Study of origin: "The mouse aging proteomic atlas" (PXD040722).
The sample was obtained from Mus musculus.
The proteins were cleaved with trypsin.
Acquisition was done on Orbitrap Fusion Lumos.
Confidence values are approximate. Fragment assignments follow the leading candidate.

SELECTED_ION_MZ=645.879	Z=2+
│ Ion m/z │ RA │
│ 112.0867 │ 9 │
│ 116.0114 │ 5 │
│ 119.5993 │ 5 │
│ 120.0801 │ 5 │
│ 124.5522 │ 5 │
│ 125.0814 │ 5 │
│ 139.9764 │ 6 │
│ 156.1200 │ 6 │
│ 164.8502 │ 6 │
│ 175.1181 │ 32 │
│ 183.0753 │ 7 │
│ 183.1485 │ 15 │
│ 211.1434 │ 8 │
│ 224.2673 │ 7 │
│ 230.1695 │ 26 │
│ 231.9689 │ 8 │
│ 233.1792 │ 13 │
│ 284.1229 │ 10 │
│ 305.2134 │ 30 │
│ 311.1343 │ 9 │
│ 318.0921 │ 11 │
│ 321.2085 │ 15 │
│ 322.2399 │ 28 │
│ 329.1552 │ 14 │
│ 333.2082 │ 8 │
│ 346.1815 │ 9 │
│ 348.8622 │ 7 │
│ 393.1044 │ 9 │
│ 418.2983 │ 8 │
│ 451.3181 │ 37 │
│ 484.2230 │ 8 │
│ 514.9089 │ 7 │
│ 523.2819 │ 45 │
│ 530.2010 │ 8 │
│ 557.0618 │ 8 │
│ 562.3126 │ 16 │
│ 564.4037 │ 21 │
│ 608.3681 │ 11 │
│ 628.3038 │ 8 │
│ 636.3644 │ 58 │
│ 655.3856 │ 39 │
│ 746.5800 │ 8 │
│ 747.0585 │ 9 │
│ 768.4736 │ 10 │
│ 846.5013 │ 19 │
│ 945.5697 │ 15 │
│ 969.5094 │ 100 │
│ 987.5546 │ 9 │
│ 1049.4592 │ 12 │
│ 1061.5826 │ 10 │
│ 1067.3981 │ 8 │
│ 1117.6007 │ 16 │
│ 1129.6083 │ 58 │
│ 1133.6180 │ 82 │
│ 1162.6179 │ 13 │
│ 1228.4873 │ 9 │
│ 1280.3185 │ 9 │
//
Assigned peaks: 175.1181 y1, 346.1815 y3, 655.3856 y6, 768.4736 y7, 523.2819 b1, 636.3644 b2, 846.5013 b4, 945.5697 b5, 329.1552 y3-NH3, 608.3681 a2, 112.0867 R-NH3 immonium, 305.2134 intact tag
Possible sequences:
1. [TMTpro]-W[Dioxidation]IPLVNGR - very likely
PTMs: a TMTpro tag on the N-terminus and dioxidation on W1; Bond coverage: 5 of 7; Species: Mus musculus; Neutral mass: 1289.743 Da